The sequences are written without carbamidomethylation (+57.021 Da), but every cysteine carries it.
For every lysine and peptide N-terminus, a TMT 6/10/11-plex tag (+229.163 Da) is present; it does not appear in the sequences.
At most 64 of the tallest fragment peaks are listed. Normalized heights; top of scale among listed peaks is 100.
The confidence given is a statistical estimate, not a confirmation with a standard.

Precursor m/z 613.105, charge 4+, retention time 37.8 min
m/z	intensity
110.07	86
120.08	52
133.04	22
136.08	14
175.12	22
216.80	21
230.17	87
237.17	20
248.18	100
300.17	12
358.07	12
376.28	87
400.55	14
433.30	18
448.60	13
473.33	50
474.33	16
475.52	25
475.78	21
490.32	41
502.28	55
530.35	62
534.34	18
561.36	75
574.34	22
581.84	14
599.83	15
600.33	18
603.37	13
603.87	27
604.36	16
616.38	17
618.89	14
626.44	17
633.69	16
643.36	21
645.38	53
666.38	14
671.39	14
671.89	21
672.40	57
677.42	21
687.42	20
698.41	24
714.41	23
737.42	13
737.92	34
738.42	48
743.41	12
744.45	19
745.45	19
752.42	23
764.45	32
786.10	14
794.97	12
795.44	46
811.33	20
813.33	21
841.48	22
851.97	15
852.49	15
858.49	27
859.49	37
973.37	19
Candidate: NSAPVQNSSVAVLNVNHIK, probability 60%
Neutral mass: 2448.391 Da
Matched peaks: 376.28 -> y1; 618.89 -> y9^2; 502.28 -> b3; 698.41 -> b5; 110.07 -> imm H; 230.17 -> whole tag

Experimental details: This one is from Rattus norvegicus. Sample conditions: material: adenohypophysis; multiplexed conditions: negative control and GnRH (gonadorelin) treated. The peptides come from proteins digested with trypsin. Fragmentation by HCD; spectra measured on Q Exactive HF.